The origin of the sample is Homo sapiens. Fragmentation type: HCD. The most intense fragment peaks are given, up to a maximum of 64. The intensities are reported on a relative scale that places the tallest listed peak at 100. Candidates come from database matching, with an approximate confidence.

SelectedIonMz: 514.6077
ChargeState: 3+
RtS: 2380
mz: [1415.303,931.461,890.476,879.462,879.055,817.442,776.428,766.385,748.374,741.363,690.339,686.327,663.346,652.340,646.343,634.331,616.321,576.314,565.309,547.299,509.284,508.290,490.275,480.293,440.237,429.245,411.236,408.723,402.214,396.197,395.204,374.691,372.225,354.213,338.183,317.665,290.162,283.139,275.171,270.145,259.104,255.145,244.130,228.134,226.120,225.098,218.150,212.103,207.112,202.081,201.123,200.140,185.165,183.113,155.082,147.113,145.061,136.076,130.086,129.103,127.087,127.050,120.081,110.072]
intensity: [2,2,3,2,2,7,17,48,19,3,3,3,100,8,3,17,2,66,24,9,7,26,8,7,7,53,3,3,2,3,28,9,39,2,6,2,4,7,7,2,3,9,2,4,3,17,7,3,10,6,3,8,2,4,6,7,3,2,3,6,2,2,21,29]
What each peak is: 663.346 [y7+]; 576.314 [y6+]; 429.245 [y5+]; 766.385 [b8+]; 372.225 [y4+]; 110.072 [imm. H]; 395.204 [b4+]; 508.290 [b5+]; 565.309 [b6+]; 120.081 [imm. F]; 748.374 [b8-H2O+]; 634.331 [b13++]; 225.098 [b2+]; 776.428 [y8+]; 547.299 [b6-H2O+]; 374.691 [b8-H2O++]; 652.340 [b7+]; 200.140 [y2-H2O+]; 490.275 [b5-H2O+]; 275.171 [y3+]; 218.150 [y2+]; 480.293 [a5+]; 283.139 [internal-GPGA]; 440.237 [b9++]; 147.113 [y1+]; 155.082 [internal-GP]; 338.183 [b3+]; 129.103 [y1-H2O+]; 202.081 [internal-SN]; 228.134 [internal-NL]; 201.123 [y2-NH3+]; 226.120 [internal-PGA]; 145.061 [internal-GS]; 212.103 [internal-GPG]; 890.476 [y9+]; 130.086 [y1-NH3+]; 259.104 [internal-GSN]; 402.214 [y13+++]; 317.665 [b7-H2O++]; 127.087 [internal-GP-CO]; 879.462 [b9+]; 127.050 [internal-GS-H2O]; 354.213 [y4-H2O+]
Candidates, best first:
#1 HSLGLGSNLSFGPGAK | 0.99
PTMs: none | Chemical formula: C68H108N20O21 | Theoretical neutral mass: 1540.7998 Da | Error: +1.0 ppm | Bonds covered: 14 of 15